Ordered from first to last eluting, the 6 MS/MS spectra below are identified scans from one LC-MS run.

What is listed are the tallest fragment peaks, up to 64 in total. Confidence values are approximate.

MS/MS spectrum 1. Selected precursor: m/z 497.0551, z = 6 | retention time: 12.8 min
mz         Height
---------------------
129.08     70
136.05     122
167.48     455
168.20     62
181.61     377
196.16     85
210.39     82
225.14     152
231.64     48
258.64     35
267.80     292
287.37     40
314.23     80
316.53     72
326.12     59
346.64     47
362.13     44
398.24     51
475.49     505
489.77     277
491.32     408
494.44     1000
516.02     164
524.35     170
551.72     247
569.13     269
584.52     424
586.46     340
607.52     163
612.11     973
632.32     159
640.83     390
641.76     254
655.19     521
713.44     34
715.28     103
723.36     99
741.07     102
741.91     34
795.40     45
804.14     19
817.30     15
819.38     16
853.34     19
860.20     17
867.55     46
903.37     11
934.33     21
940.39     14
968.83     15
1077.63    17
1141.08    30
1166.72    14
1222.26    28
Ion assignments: {"632.32": "y6", "316.53": "y6^2", "795.40": "y7", "398.24": "y7^2", "586.46": "y10^2", "584.52": "y16^3", "225.14": "b2", "362.13": "b3", "181.61": "b3^2", "210.39": "b4^2", "267.80": "b5^2", "1222.26": "b23^2", "934.33": "y8-17", "516.02": "b5-18", "741.07": "y13^2 or b15-17^2", "494.44": "parent-18^6", "136.05": "imm(Y)"}
ID: HSHGDGGNRHGDGGRHGDGYRYPESGSR
Chance of being right: 90%
Calculated mass: 2976.2857 Da; Backbone bonds with an ion: 9 of 27; Order not fixed by the main ion series: H1-S2, G6-D12, G13-D18, G19-R21, E24-R28

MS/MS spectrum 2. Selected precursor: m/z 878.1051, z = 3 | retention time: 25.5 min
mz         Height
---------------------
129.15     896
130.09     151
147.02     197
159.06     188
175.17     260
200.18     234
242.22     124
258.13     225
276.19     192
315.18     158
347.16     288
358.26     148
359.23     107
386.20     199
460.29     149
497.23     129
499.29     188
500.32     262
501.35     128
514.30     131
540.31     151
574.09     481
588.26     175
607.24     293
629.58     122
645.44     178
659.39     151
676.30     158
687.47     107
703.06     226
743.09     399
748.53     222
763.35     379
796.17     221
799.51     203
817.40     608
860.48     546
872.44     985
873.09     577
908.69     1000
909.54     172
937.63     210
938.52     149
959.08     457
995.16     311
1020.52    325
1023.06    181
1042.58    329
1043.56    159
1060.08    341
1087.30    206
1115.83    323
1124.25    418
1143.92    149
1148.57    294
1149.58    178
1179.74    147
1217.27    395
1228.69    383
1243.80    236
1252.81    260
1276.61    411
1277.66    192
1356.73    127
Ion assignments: {"147.02": "y1", "276.19": "y2", "347.16": "y3", "460.29": "y4", "588.26": "y5", "1020.52": "y9", "1148.57": "y10", "1276.61": "y11", "703.06": "y12^2", "796.17": "y13^2", "908.69": "y16^2", "959.08": "y17^2", "1060.08": "y19^2", "1124.25": "y20^2", "1217.27": "y22^2", "1252.81": "y23^2", "200.18": "b2", "386.20": "b4", "514.30": "b5", "645.44": "b6", "817.40": "b8", "1042.58": "b11", "1228.69": "b12", "1356.73": "b13", "743.09": "b14^2", "1023.06": "b19^2", "1087.30": "b20^2", "1143.92": "b21^2", "129.15": "y1-18", "258.13": "y2-18", "497.23": "b5-17", "799.51": "b8-18", "358.26": "a4", "1243.80": "b23^2 or y23-18^2", "872.44": "parent-18^3", "159.06": "imm(W)", "1043.56": "b11 iso1", "1149.58": "y10 iso1", "1277.66": "y11 iso1"}
ID: KASVQMATPGAWKQQESSEQLAEK
Chance of being right: 99%
Calculated mass: 2631.2963 Da; Backbone bonds with an ion: 17 of 23; Order not fixed by the main ion series: S3-V4, P9-A11, E16-E19

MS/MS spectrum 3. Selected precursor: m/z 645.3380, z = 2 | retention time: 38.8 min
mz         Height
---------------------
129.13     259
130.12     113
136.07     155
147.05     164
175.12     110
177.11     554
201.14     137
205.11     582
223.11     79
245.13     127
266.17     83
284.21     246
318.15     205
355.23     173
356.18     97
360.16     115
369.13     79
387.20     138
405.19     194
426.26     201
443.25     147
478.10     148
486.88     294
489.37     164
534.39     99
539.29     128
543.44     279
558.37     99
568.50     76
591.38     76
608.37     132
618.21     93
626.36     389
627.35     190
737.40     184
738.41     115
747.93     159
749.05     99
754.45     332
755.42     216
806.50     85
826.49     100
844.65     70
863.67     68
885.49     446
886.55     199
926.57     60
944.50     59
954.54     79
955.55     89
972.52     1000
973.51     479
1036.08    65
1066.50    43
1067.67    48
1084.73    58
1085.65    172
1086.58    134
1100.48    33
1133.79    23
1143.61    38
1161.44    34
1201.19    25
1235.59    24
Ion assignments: {"147.05": "y1", "284.21": "y2", "355.23": "y3", "426.26": "y4", "539.29": "y5", "626.36": "y6", "754.45": "y7", "885.49": "y8", "443.25": "y8^2", "972.52": "y9", "486.88": "y9^2", "1085.65": "y10", "543.44": "y10^2", "205.11": "b2", "318.15": "b3", "405.19": "b4", "1143.61": "b11", "129.13": "y1-18", "266.17": "y2-18", "737.40": "y7-17", "954.54": "y9-18", "955.55": "y9-17", "1067.67": "y10-18", "387.20": "b4-18", "177.11": "a2", "627.35": "y6 iso1", "738.41": "y7-17 iso1", "886.55": "y8 iso1", "973.51": "y9 iso1", "1086.58": "y10 iso1"}
ID: GFLSMQSLAAHK
Chance of being right: 99%
Calculated mass: 1288.6598 Da; Backbone bonds with an ion: 10 of 11; Order not fixed by the main ion series: G1-F2

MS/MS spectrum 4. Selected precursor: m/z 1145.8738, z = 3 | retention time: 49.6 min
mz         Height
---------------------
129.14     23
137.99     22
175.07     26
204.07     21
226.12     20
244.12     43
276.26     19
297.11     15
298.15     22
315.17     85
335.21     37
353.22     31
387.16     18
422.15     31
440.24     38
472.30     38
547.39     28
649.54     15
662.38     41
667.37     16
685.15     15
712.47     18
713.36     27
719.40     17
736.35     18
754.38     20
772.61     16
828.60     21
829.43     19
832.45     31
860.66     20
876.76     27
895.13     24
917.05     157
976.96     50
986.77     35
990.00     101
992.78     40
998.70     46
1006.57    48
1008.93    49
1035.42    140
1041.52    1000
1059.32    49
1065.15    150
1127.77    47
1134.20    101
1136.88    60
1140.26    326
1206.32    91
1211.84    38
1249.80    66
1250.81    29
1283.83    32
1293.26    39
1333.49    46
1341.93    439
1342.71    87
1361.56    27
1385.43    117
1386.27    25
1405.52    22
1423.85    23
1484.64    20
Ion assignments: {"547.39": "y4", "662.38": "y5", "828.60": "y13^2", "986.77": "y16^2", "1206.32": "y21^2", "1249.80": "y22^2", "1293.26": "y23^2", "1341.93": "y24^2", "1385.43": "y25^2", "990.00": "y27^3", "1041.52": "y29^3", "1065.15": "y30^3", "244.12": "b2", "315.17": "b3", "667.37": "b7", "754.38": "b8", "1127.77": "b23^2", "129.14": "y1-18", "1035.42": "y29-18^3", "226.12": "b2-18", "298.15": "b3-17", "1140.26": "parent-18^3"}
ID: QDAPGPTSPSSPTAVASTQSAEWNKYDDRLMK
Chance of being right: 90%
Calculated mass: 3434.6049 Da; Backbone bonds with an ion: 13 of 31; Order not fixed by the main ion series: Q1-D2, P4-G5, P6-T7, P12-A16, S17-Q19, S20-W23, N24-D27, R29-K32

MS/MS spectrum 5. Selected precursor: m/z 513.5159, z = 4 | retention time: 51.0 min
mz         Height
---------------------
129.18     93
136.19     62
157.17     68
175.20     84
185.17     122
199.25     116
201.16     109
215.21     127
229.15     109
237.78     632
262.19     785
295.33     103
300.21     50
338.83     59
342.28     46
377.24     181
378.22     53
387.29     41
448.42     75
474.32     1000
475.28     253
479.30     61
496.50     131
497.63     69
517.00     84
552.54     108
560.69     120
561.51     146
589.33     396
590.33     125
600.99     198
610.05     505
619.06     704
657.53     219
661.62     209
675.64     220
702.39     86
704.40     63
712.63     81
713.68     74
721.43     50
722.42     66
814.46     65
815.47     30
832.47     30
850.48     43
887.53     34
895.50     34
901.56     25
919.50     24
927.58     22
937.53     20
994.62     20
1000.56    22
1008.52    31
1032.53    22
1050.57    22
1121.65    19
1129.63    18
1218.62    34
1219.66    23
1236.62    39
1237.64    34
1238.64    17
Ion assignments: {"175.20": "y1", "262.19": "y2", "377.24": "y3", "474.32": "y4", "237.78": "y4^2", "589.33": "y5", "702.39": "y6", "342.28": "b3", "479.30": "b4", "722.42": "b6", "850.48": "b7", "937.53": "b8", "1050.57": "b9", "1121.65": "b10", "561.51": "b10^2", "1236.62": "b11", "619.06": "b11^2", "675.64": "b12^2", "895.50": "b16^2", "157.17": "y1-18", "704.40": "b6-18", "832.47": "b7-18", "919.50": "b8-18", "1032.53": "b9-18", "517.00": "b9-18^2", "552.54": "b10-18^2", "1218.62": "b11-18", "610.05": "b11-18^2", "215.21": "a2", "295.33": "y5^2 or b5-18^2", "378.22": "y3 iso1", "475.28": "y4 iso1", "1237.64": "b11 iso1"}
ID: EIVHQDKSLADILDPDSR
Chance of being right: 99%
Calculated mass: 2050.0331 Da; Backbone bonds with an ion: 14 of 17; Order not fixed by the main ion series: E1-V3, Q5-D6

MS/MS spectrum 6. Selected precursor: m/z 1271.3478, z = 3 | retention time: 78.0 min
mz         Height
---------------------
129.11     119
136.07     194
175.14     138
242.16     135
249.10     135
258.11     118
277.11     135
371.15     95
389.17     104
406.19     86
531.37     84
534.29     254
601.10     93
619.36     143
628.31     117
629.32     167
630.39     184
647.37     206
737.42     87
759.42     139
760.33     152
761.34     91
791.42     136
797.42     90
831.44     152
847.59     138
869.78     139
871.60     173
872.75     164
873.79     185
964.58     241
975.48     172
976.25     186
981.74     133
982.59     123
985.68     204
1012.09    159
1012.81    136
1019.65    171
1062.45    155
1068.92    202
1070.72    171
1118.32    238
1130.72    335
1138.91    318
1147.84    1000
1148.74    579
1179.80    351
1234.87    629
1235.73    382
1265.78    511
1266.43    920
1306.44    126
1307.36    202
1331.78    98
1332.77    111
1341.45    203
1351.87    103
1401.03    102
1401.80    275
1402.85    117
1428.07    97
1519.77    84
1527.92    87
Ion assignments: {"389.17": "y3", "630.39": "y5", "871.60": "y7", "601.10": "y10^2", "964.58": "y16^2", "277.11": "b2", "406.19": "b3", "534.29": "b4", "647.37": "b5", "760.33": "b6", "831.44": "b7", "1331.78": "b11", "1527.92": "b26^2", "129.11": "y1-18", "258.11": "y2-18", "1070.72": "y9-17", "249.10": "a2", "619.36": "a5", "629.32": "b5-18 or b16^3", "1265.78": "parent-18^3", "136.07": "imm(Y)", "761.34": "b6 iso1"}
ID: LYEQILAENEKLKAQLHDTNMELTDLKLQLEK
Chance of being right: 90%
Calculated mass: 3811.0077 Da; Backbone bonds with an ion: 13 of 31; Order not fixed by the main ion series: L1-Y2, E8-K11, L12-L16, H17-E22, L23-D25, L28-Q29, L30-K32

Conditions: The sample was sourced from Mus musculus. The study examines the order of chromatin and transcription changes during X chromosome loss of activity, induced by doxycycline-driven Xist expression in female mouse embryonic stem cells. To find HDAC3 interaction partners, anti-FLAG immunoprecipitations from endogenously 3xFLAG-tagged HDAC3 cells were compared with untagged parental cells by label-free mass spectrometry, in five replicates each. Experimental condition: strain: TX1072 female embryonic stem cell line or derived clone; material: embryonic stem cell nuclear extract; extract: anti-FLAG immunoprecipitation, on-bead digest. For digestion, trypsin was used. The spectra come from Orbitrap Fusion, and fragmentation was by HCD. MS2 resolution: low (0.5 m/z tolerance).